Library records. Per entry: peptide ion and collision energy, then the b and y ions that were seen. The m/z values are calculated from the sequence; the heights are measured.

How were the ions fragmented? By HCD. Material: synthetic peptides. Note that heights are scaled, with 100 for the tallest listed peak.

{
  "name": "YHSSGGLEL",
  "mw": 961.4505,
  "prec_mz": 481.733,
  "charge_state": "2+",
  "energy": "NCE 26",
  "msms": [[132.102, 70, "y1"], [261.145, 9, "y2"], [301.130, 15, "b2"], [351.664, 8, "b7^2"], [388.162, 5, "b3"], [416.185, 5, "b8^2"], [475.194, 2, "b4"], [532.215, 3, "b5"], [589.237, 45, "b6"], [702.321, 95, "b7"], [831.363, 100, "b8"]]
}

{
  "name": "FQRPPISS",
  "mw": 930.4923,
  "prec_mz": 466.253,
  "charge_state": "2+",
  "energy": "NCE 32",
  "msms": [[106.050, 49, "y1"], [193.082, 94, "y2"], [265.148, 39, "b4^2"], [276.134, 20, "b2"], [313.674, 48, "b5^2"], [370.216, 10, "b6^2"], [403.219, 5, "y4"], [413.732, 6, "b7^2"], [432.235, 83, "b3"], [500.271, 38, "y5"], [529.288, 32, "b4"], [656.373, 87, "y6"], [739.425, 100, "b6"], [784.431, 35, "y7"], [826.457, 21, "b7"]]
}

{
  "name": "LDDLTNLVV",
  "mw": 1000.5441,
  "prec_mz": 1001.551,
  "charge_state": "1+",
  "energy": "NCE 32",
  "msms": [[217.155, 9, "y2"], [229.118, 26, "b2"], [344.145, 100, "b3"], [457.229, 33, "b4"], [558.277, 26, "b5"], [672.320, 93, "b6"], [785.404, 88, "b7"], [884.472, 13, "b8"]]
}

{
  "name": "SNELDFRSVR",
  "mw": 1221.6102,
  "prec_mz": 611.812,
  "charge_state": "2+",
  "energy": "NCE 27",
  "msms": [[175.119, 24, "y1"], [202.082, 12, "b2"], [274.187, 2, "y2"], [331.125, 14, "b3"], [332.698, 100, "y5^2"], [361.219, 7, "y3"], [390.212, 6, "y6^2"], [444.209, 3, "b4"], [446.754, 19, "y7^2"], [511.275, 4, "y8^2"], [559.236, 7, "b5"], [568.296, 4, "y9^2"], [664.389, 15, "y5"], [779.416, 4, "y6"], [862.405, 4, "b7"], [949.437, 3, "b8"], [1021.543, 3, "y8"], [1048.506, 14, "b9"]]
}

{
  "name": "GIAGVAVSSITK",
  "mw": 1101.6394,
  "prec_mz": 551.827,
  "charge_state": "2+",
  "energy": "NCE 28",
  "msms": [[147.113, 3, "y1"], [171.113, 42, "b2"], [242.150, 13, "b3"], [248.160, 8, "y2"], [299.171, 21, "b4"], [353.211, 5, "y7^2"], [361.245, 3, "y3"], [398.240, 12, "b5"], [402.745, 3, "y8^2"], [448.277, 8, "y4"], [466.774, 2, "y10^2"], [469.277, 4, "b6"], [535.309, 26, "y5"], [568.345, 2, "b7"], [634.377, 33, "y6"], [705.414, 100, "y7"], [804.483, 16, "y8"], [861.504, 49, "y9"], [932.541, 61, "y10"]]
}

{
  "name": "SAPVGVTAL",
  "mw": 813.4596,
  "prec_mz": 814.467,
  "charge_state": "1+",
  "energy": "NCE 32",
  "msms": [[132.102, 1, "y1"], [159.076, 4, "b2"], [203.139, 12, "y2"], [256.129, 39, "b3"], [304.187, 19, "y3"], [355.198, 20, "b4"], [403.255, 5, "y4"], [412.219, 48, "b5"], [460.277, 8, "y5"], [511.287, 35, "b6"], [559.345, 2, "y6"], [612.335, 15, "b7"], [656.398, 100, "y7"], [683.372, 8, "b8"], [727.435, 1, "y8"]]
}

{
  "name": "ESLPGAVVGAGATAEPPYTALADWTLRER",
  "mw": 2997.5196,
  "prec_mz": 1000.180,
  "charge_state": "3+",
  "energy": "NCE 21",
  "msms": [[217.082, 7, "b2"], [330.166, 4, "b3"], [430.741, 7, "y6^2"], [555.277, 11, "b6"], [654.346, 25, "b7"], [753.414, 21, "b8"], [810.436, 7, "b9"], [844.941, 39, "y14^2"], [881.473, 18, "b10"], [909.463, 18, "y15^2"], [938.494, 7, "b11"], [944.981, 18, "y16^2"], [995.505, 39, "y17^2"], [1009.531, 7, "b12"], [1031.024, 18, "y18^2"], [1059.534, 64, "y19^2"], [1095.053, 25, "y20^2"], [1110.579, 4, "b13"], [1123.564, 100, "y21^2"], [1173.098, 71, "y22^2"], [1222.632, 25, "y23^2"], [1286.661, 7, "y25^2"], [1310.659, 4, "b15"], [1335.188, 29, "y26^2"]]
}

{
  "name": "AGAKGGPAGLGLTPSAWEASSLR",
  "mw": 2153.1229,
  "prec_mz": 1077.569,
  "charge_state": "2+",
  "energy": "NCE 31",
  "msms": [[175.119, 16, "y1"], [328.198, 11, "b4"], [385.219, 16, "b5"], [442.241, 32, "b6"], [533.304, 16, "y5"], [610.331, 21, "b8"], [662.347, 16, "y6"], [667.352, 16, "b9"], [780.436, 26, "b10"], [848.426, 16, "y7"], [950.542, 11, "b12"], [978.021, 32, "y20^2"], [1006.495, 11, "y9"], [1013.539, 16, "y21^2"], [1051.589, 21, "b13"], [1103.548, 100, "y10"], [1204.596, 53, "y11"], [1317.680, 16, "y12"], [1374.701, 95, "y13"], [1487.785, 16, "y14"], [1544.807, 42, "y15"], [1621.833, 11, "b18"], [1712.897, 32, "y17"], [1769.918, 26, "y18"], [1826.940, 37, "y19"]]
}

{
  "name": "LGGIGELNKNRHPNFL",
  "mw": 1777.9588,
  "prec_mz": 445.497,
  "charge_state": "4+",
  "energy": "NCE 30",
  "msms": [[132.102, 20, "y1"], [171.113, 18, "b2"], [228.134, 13, "b3"], [279.170, 9, "y2"], [341.218, 1, "b4"], [480.257, 2, "y12^3"], [490.266, 15, "y4"], [500.939, 2, "b14^3"], [513.286, 3, "y8^2"], [517.951, 2, "y13^3"], [527.282, 2, "b6"], [536.958, 2, "y14^3"], [549.962, 1, "b15^3"], [555.966, 5, "y15^3"], [570.307, 8, "y9^2"], [626.849, 14, "y10^2"], [645.357, 2, "b12^2"], [691.370, 9, "y11^2"], [719.881, 100, "y12^2"], [750.905, 3, "b14^2"], [754.409, 11, "b8"], [776.423, 7, "y13^2"], [783.426, 1, "y6"], [897.469, 3, "y7"]]
}

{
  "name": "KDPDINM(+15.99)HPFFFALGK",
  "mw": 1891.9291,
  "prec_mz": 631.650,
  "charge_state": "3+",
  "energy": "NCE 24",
  "msms": [[147.113, 6, "y1"], [204.134, 14, "y2"], [244.129, 30, "b2"], [317.218, 4, "y3"], [388.255, 2, "y4"], [415.689, 1, "b7^2"], [456.209, 4, "b4"], [463.760, 23, "y8^2"], [484.219, 14, "b8^2"], [532.290, 1, "y9^2"], [535.324, 2, "y5"], [605.807, 2, "y10^2"], [606.279, 1, "b10^2"], [662.829, 3, "y11^2"], [679.814, 2, "b11^2"], [682.392, 5, "y6"], [683.336, 1, "b6"], [719.371, 11, "y12^2"], [753.348, 4, "b12^2"], [776.884, 4, "y13^2"], [788.866, 10, "b13^2"], [825.411, 100, "y14^2"], [829.461, 4, "y7"], [830.371, 3, "b7"], [845.408, 5, "b14^2"], [873.919, 5, "b15^2"], [882.924, 31, "y15^2"], [926.513, 22, "y8"], [967.430, 9, "b8"], [1063.572, 3, "y9"]]
}

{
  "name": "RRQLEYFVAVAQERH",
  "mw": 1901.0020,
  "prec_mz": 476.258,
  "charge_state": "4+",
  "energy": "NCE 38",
  "msms": [[156.077, 14, "y1"], [156.593, 1, "y2^2"], [285.143, 2, "y4^2"], [312.178, 8, "y2"], [320.662, 5, "y5^2"], [342.201, 29, "b5^2"], [370.196, 1, "y6^2"], [423.733, 42, "b6^2"], [441.220, 12, "y3"], [497.267, 100, "b7^2"], [546.801, 72, "b8^2"], [569.279, 21, "y4"], [582.320, 65, "b9^2"], [631.854, 7, "b10^2"], [640.316, 39, "y5"], [667.372, 3, "b11^2"], [739.385, 10, "y6"], [810.422, 6, "y7"], [846.458, 3, "b6"], [993.526, 4, "b7"], [1092.595, 1, "b8"]]
}